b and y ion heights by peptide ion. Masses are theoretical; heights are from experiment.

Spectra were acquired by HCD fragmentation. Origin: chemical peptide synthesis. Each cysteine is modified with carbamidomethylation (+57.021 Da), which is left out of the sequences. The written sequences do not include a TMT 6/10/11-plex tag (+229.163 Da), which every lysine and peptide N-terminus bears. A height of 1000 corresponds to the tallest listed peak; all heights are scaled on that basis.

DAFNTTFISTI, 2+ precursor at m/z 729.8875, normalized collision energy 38
132.102/147 [y1]
233.150/307 [y2]
320.182/80 [y3]
345.197/173 [b1]
416.234/440 [b2]
563.303/693 [b3]
580.334/80 [y5]
677.346/693 [b4]
778.393/520 [b5]
879.441/1000 [b6]
1026.509/573 [b7]
1139.593/107 [b8]
1226.625/13 [b9]

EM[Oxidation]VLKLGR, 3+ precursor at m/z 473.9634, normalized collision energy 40
175.119/1000 [y1]
232.140/208 [y2]
345.224/245 [y3]
351.745/94 [y4++]
359.213/698 [b1]
408.287/151 [y5++]
457.821/396 [y6++]
506.248/170 [b2]
531.339/38 [y7++]
538.333/132 [b5++]
594.875/19 [b6++]
605.317/94 [b3]
702.482/94 [y4]
718.401/19 [b4]
815.566/113 [y5]
914.635/57 [y6]

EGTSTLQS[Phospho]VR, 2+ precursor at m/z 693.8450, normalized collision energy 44
175.119/1000 [y1]
274.187/340 [y2]
359.213/290 [b1]
392.192/10 [y6++]
416.234/110 [b2]
517.282/220 [b3]
604.314/280 [b4]
705.362/440 [b5]
818.446/150 [b6]
946.504/50 [b7]

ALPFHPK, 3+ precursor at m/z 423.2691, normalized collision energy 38
237.168/120 [y2++]
301.207/240 [b1]
305.697/50 [y3++]
376.276/340 [y1]
414.291/860 [b2]
427.758/10 [y5++]
473.328/1000 [y2]
511.344/150 [b3]
610.387/10 [y3]
658.413/350 [b4]

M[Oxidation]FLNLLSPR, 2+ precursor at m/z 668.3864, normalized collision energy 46
175.119/1000 [y1]
272.172/938 [y2]
359.204/333 [y3]
377.206/188 [b1]
472.288/250 [y4]
524.274/250 [b2]
585.372/250 [y5]
637.358/125 [b3]
699.415/229 [y6]
751.401/396 [b4]
812.499/229 [y7]
864.485/62 [b5]
959.567/417 [y8]

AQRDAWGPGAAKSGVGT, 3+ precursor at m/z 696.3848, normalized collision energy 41
120.066/70 [y1]
177.087/100 [y2]
276.155/20 [y3]
293.187/120 [b3++]
301.207/270 [b1]
350.701/1000 [b4++]
386.219/190 [b5++]
479.259/140 [b6++]
507.770/270 [b7++]
537.311/60 [y10++]
556.296/100 [b8++]
584.807/270 [b9++]
620.325/280 [b10++]
655.844/150 [b11++]
700.394/280 [b4]
771.431/140 [b5]
777.467/150 [y6]
829.944/40 [y15++]
834.473/20 [b12++]
848.504/160 [y7]
877.989/60 [b13++]
893.974/20 [y16++]
906.500/60 [b14++]
919.541/80 [y8]
957.510/160 [b6]
976.562/120 [y9]
1014.532/140 [b7]
1073.615/130 [y10]
1130.637/110 [y11]
1168.606/40 [b9]
1239.643/50 [b10]
1310.680/90 [b11]
1316.716/20 [y12]
1387.753/20 [y13]

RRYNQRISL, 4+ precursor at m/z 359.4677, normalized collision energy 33
132.102/1000 [y1]
181.462/348 [b2+++]
193.639/87 [b1++]
219.134/696 [y2]
353.222/391 [b3++]
368.551/913 [b6+++]
406.246/174 [b7+++]
410.243/391 [b4++]
435.256/261 [b8+++]
447.246/130 [y7++]
474.272/739 [b5++]
488.319/304 [y4]
616.378/261 [y5]
730.421/130 [y6]